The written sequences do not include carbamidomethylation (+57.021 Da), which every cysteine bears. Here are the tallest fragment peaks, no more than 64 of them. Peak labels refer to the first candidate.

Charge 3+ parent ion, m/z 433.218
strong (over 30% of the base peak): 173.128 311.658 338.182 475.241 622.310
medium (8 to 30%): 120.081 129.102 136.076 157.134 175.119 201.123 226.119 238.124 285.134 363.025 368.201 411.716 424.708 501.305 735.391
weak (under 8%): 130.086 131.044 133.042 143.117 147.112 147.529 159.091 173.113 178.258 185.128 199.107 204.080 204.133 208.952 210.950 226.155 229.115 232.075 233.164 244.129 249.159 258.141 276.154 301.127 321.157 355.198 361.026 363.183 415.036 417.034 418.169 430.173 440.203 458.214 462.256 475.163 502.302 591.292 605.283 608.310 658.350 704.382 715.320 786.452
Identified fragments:
175.119: y1+ +R
622.310: y6+
311.658: y6++
735.391: y7+ +L
368.201: y7++
411.716: y8++ +S
605.283: y6-NH3+
Best match: LM[Oxidation]SQSLSSVSSR
Est. probability: 65%
Alternatives: something else [35%]
Precursor neutral mass: 1296.632 Da

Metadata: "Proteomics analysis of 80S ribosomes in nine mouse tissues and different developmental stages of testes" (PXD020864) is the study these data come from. The sample comes from Mus musculus. Conditions of this sample: material: liver; time: adult; extract: 80S ribosome (monosome) proteins. Peptides were produced with trypsin as the protease. Fragment spectra were generated by HCD and measured on Orbitrap Fusion Lumos.